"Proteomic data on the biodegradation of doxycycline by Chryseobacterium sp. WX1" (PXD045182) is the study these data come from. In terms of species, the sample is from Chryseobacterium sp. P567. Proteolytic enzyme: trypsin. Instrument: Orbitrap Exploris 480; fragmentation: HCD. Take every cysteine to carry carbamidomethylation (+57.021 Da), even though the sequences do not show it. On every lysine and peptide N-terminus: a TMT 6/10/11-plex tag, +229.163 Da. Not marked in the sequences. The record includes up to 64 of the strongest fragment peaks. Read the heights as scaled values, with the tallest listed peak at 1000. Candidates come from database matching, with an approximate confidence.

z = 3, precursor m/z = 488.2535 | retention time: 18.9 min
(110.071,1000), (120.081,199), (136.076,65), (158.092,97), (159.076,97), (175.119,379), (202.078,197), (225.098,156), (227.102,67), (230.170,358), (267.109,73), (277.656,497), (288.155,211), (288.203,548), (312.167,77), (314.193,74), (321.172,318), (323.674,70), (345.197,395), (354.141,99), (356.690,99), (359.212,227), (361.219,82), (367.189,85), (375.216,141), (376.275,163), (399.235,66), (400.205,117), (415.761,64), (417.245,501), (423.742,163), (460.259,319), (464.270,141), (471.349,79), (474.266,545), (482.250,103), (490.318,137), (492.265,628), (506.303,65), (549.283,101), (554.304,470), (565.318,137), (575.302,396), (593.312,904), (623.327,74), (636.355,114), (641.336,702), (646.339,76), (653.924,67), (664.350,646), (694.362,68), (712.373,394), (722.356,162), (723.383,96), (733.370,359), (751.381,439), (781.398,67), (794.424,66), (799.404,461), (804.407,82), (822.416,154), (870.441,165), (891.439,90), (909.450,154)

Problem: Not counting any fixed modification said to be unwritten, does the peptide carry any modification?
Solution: The answer is no.

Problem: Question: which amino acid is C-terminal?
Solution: Arginine (R)

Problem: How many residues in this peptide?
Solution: Number of residues: 11.

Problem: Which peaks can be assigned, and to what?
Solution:
175.119 y1 +R
288.203 y2 +I
417.245 y3 +E
554.304 y4 +H
277.656 y4(2+)
641.336 y5 +S
321.172 y5(2+)
712.373 y6 +A
356.690 y6(2+)
799.404 y7 +S
400.205 y7(2+)
870.441 y8 +A
345.197 b1 +D
492.265 b2 +F
593.312 b3 +T
664.350 b4 +A
751.381 b5 +S
822.416 b6 +A
909.450 b7 +S
158.092 y1-NH3
399.235 y3-H2O
623.327 y5-H2O
312.167 y5-H2O(2+)
694.362 y6-H2O
781.398 y7-H2O
575.302 b3-H2O
646.339 b4-H2O
733.370 b5-H2O
804.407 b6-H2O
891.439 b7-H2O
464.270 a2
565.318 a3
636.355 a4
723.383 a5
794.424 a6
482.250 precursor-H2O(3+)
159.076 internal AS
225.098 internal SH
267.109 internal HE
354.141 internal SHE
110.071 Imm-H
120.081 Imm-F
230.170 whole tag

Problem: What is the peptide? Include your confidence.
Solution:
1) DFTASASHEIR, 99%